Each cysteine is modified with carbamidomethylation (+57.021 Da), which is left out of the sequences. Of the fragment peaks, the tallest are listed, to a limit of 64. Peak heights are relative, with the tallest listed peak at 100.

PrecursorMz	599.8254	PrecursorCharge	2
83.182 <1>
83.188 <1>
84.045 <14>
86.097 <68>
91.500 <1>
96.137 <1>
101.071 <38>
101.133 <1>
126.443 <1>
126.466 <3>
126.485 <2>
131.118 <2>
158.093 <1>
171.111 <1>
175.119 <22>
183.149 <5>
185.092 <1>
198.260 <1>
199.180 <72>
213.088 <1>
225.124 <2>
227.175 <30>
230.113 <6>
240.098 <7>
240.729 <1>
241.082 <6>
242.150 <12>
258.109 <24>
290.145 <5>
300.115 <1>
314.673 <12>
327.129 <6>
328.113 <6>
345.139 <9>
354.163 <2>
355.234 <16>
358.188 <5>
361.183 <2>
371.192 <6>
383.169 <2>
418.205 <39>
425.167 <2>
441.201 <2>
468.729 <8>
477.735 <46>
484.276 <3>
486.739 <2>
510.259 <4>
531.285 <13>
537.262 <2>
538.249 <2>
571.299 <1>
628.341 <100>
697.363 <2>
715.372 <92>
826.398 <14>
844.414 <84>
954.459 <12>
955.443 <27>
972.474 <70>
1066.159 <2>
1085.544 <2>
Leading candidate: LLQESPIGADR
Confidence: high
Molecular formula: C51H87N15O18
Mass error: +0.7 ppm
Share of listed intensity explained: 93%
Backbone bonds with an ion: 9 of 10
Observed mass: 1197.636 Da
Fragment assignments:
| m/z | ion |
|---|---|
| 84.045 | immonium E-H2O |
| 86.097 | immonium L/I |
| 101.071 | immonium Q |
| 158.093 | y1-NH3 |
| 171.111 | int(IG) |
| 175.119 | y1 |
| 185.092 | int(SP) |
| 199.180 | a2 |
| 227.175 | b2 |
| 230.113 | int(QE-CO) |
| 240.098 | int(QE-H2O) |
| 242.150 | int(LQ) |
| 258.109 | int(QE) |
| 290.145 | y2 |
| 314.673 | y6++ |
| 327.129 | int(QES-H2O) |
| 345.139 | int(QES) |
| 355.234 | b3 |
| 358.188 | y7++ |
| 361.183 | y3 |
| 371.192 | int(LQE) |
| 418.205 | y4 |
| 477.735 | y9-H2O++ |
| 484.276 | b4 |
| 486.739 | y9++ |
| 531.285 | y5 |
| 628.341 | y6 |
| 697.363 | y7-H2O |
| 715.372 | y7 |
| 826.398 | y8-H2O |
| 844.414 | y8 |
| 954.459 | y9-H2O |
| 955.443 | y9-NH3 |
| 972.474 | y9 |

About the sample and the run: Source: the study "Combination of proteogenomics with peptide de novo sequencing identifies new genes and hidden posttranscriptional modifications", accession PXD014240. Sample organism: Sordaria macrospora. Sample details: strain: R19027 (wild type); genotype: wild type; genome: PRJNA391581; material: mycelium; time: 7 days; medium: BMM liquid medium; method: trypsin digestion, pH 8. Proteolytic enzyme: trypsin.